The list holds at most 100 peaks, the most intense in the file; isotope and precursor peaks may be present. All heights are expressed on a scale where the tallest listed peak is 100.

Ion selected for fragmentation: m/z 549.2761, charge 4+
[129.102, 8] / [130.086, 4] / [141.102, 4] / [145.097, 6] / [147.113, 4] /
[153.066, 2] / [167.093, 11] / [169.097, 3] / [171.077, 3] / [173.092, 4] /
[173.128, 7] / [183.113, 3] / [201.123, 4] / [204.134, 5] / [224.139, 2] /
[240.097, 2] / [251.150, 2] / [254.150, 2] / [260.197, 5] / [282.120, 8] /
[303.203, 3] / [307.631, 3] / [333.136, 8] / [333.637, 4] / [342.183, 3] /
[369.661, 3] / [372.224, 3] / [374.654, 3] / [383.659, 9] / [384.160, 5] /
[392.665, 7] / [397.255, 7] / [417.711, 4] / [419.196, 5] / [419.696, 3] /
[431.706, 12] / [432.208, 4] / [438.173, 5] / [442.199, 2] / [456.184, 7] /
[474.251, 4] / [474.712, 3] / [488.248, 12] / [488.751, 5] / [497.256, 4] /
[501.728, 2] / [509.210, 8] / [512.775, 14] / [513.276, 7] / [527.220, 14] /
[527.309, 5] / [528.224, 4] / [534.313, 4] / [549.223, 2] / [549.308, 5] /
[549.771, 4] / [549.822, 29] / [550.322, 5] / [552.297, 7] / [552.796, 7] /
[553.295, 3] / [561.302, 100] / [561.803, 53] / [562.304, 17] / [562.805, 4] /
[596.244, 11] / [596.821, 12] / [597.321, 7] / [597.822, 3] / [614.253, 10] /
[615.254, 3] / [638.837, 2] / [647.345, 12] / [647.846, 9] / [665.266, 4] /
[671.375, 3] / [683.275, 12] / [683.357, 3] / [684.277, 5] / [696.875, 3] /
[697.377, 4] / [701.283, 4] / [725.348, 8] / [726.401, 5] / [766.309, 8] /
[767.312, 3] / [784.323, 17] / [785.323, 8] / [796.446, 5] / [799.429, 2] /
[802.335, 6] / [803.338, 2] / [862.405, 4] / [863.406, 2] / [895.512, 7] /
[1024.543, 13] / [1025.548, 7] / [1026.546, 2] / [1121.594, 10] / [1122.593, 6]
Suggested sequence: [Carbamidomethyl]-HSSSASSTVTAPPQQHHHLK - 0.45; or H[Carbamidomethyl]SSSASSTVTAPPQQHHHLK - 0.30
Same sequence; the site is what is uncertain.
Annotation, taking the likeliest candidate:
mz,ion
129.102,y1-H2O
130.086,y1-NH3
141.102,int AP-CO
145.097,int TA-CO
147.113,y1
167.093,a1
169.097,int AP
173.092,int TA
173.128,int TV-CO
183.113,int TV-H2O
201.123,int TV
251.150,int HL
260.197,y2
282.120,b2
307.631,b6 2+
342.183,y8 3+
392.665,b8-H2O 2+
397.255,y3
438.173,b4-H2O
442.199,b9-H2O 2+
456.184,b4
501.728,b10 2+
509.210,b5-H2O
512.775,y8 2+
513.276,y8 2+ isotope
527.220,b5
528.224,b5 isotope
534.313,y4
561.302,y9 2+
561.803,y9 2+ isotope
562.304,y9 2+ 2nd isotope
562.805,y9 2+ 3rd isotope
596.244,b6-H2O
596.821,y10 2+
597.321,y10 2+ isotope
597.822,y10 2+ 2nd isotope
614.253,b6
615.254,b6 isotope
647.345,y11 2+
647.846,y11 2+ isotope
671.375,y5
683.275,b7-H2O
684.277,b7-H2O isotope
696.875,y12 2+
697.377,y12 2+ isotope
701.283,b7
725.348,int PPQQHH
784.323,b8-H2O
785.323,b8-H2O isotope
799.429,y6
802.335,b8
803.338,b8 isotope
1024.543,y8
1025.548,y8 isotope
1026.546,y8 2nd isotope
1121.594,y9
1122.593,y9 isotope

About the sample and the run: Source species: Trichoplusia ni. Sample details: strain: High Five cells; material: purified recombinant human UBR4/KCMF1/CALM1 complex with copurified insect proteins; extract: HisTrap affinity and size-exclusion purification. Digestion protease: trypsin. Tandem mass spectra were obtained on Orbitrap Exploris 480 by means of HCD fragmentation.